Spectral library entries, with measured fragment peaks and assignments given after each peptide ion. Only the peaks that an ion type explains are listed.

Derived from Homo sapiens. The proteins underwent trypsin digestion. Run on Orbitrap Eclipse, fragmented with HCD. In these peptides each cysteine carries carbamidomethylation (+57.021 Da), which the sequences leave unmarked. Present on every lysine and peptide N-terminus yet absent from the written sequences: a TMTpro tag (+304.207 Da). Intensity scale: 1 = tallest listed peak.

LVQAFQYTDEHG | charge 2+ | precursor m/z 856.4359
#1 110.07;0.74 <imm H>
#2 120.08;0.35 <imm F>
#3 136.08;0.18 <imm Y>
#4 195.09;0.06 <y(2)-H2O>
#5 213.10;1.00 <y(2)>
#6 217.08;0.04 <internal TD>
#7 219.11;0.07 <internal AF>
#8 228.13;0.09 <internal VQ>
#9 239.11;0.05 <internal EH-CO>
#10 249.10;0.23 <internal EH-H2O>
#11 267.11;0.18 <internal EH>
#12 276.13;0.10 <internal FQ>
#13 299.17;0.08 <internal VQA>
#14 305.21;0.28 <tag ion>
#15 324.13;0.23 <y(3)-H2O>
#16 342.14;0.17 <y(3)>
#17 347.17;0.09 <internal QAF>
#18 364.12;0.04 <internal DEH-H2O>
#19 382.14;0.05 <internal DEH>
#20 390.30;0.30 <a(1)>
#21 418.30;0.83 <b(1)>
#22 457.17;0.11 <y(4)>
#23 490.19;0.06 <y(8)-NH3^2+>
#24 517.37;0.59 <b(2)>
#25 558.22;0.17 <y(5)>
#26 617.43;0.07 <a(3)>
#27 645.42;0.52 <b(3)>
#28 688.47;0.07 <a(4)>
#29 716.46;0.67 <b(4)>
#30 721.28;0.12 <y(6)>
#31 835.54;0.09 <a(5)>
#32 863.53;0.23 <b(5)>
#33 864.53;0.23 <b(5) iso1>
#34 991.59;0.14 <b(6)>
#35 996.40;0.04 <y(8)>
#36 1370.73;0.04 <b(9)>
#37 1371.74;0.06 <b(9) iso1>
Posterior probability: 99%

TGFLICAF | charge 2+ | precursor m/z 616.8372
#1 120.08;0.11 <imm F>
#2 166.09;0.17 <y(1)>
#3 204.08;0.22 <internal CA-CO>
#4 232.07;0.13 <internal CA>
#5 237.12;0.10 <y(2)>
#6 274.12;0.03 <internal IC>
#7 305.21;0.02 <tag ion>
#8 379.14;0.03 <y(3)-H2O>
#9 397.15;0.03 <y(3)>
#10 406.26;0.07 <b(1)>
#11 445.27;0.02 <b(2)-H2O>
#12 463.28;0.19 <b(2)>
#13 582.36;0.19 <a(3)>
#14 610.35;0.98 <b(3)>
#15 695.44;0.15 <a(4)>
#16 723.44;1.00 <b(4)>
#17 808.52;0.05 <a(5)>
#18 836.52;0.24 <b(5)>
Posterior probability: 99%

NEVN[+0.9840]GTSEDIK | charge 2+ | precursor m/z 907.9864
#1 305.21;0.33 <tag ion>
#2 391.26;0.10 <a(1)>
#3 419.26;0.48 <b(1)>
#4 451.32;0.63 <y(1)>
#5 520.31;0.28 <a(2)>
#6 548.30;1.00 <b(2)>
#7 564.40;0.48 <y(2)>
#8 619.37;0.14 <a(3)>
#9 647.37;0.46 <b(3)>
#10 679.43;0.16 <y(3)>
#11 762.39;0.64 <b(4)>
#12 895.51;0.20 <y(5)>
#13 920.46;0.09 <b(6)>
#14 1053.57;0.51 <y(7)>
#15 1136.54;0.09 <b(8)>
#16 1168.60;0.43 <y(8)>
#17 1251.56;0.36 <b(9)>
Posterior probability: 99%

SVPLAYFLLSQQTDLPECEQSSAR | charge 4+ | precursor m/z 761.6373
#1 120.08;0.35 <imm F>
#2 136.08;0.48 <imm Y>
#3 175.12;0.09 <y(1)>
#4 305.21;0.19 <tag ion>
#5 333.19;0.07 <y(3)>
#6 392.25;0.12 <b(1)>
#7 420.22;0.09 <y(4)>
#8 491.31;0.40 <b(2)>
#9 532.23;0.23 <y(9)^2+>
#10 548.28;0.15 <y(5)>
#11 677.32;0.10 <y(6)>
#12 701.45;0.12 <b(4)>
#13 772.49;0.64 <b(5)>
#14 837.35;0.22 <y(7)>
#15 935.55;0.27 <b(6)>
#16 966.39;0.09 <y(8)>
#17 1063.44;1.00 <y(9)>
#18 1082.61;0.12 <b(7)>
#19 1176.53;0.08 <y(10)>
#20 1291.55;0.16 <y(11)>
Posterior probability: 99%

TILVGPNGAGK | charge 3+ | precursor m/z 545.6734
#1 155.08;0.05 <internal GP>
#2 184.11;0.04 <internal PN-CO>
#3 212.10;0.13 <internal PN>
#4 269.12;0.21 <internal GPN>
#5 305.21;0.16 <tag ion>
#6 326.14;0.09 <internal GPNG>
#7 406.26;0.26 <b(1)>
#8 415.74;0.06 <y(6)-NH3^2+>
#9 424.25;0.08 <y(6)^2+>
#10 444.25;0.11 <y(7)-NH3^2+>
#11 451.32;0.43 <y(1)>
#12 452.76;0.04 <y(7)^2+>
#13 491.35;0.07 <a(2)>
#14 501.33;0.07 <b(2)-H2O>
#15 508.34;1.00 <y(2)>
#16 519.34;0.58 <b(2)>
#17 579.38;0.22 <y(3)>
#18 604.43;0.12 <a(3)>
#19 632.43;0.97 <b(3)>
#20 636.40;0.27 <y(4)>
#21 703.50;0.07 <a(4)>
#22 731.50;0.50 <b(4)>
#23 733.41;0.10 <y(5)-NH3>
#24 750.44;0.13 <y(5)>
#25 788.52;0.41 <b(5)>
#26 830.46;0.03 <y(6)-NH3>
#27 847.49;0.04 <y(6)>
#28 887.49;0.04 <y(7)-NH3>
#29 904.51;0.03 <y(7)>
Posterior probability: 99%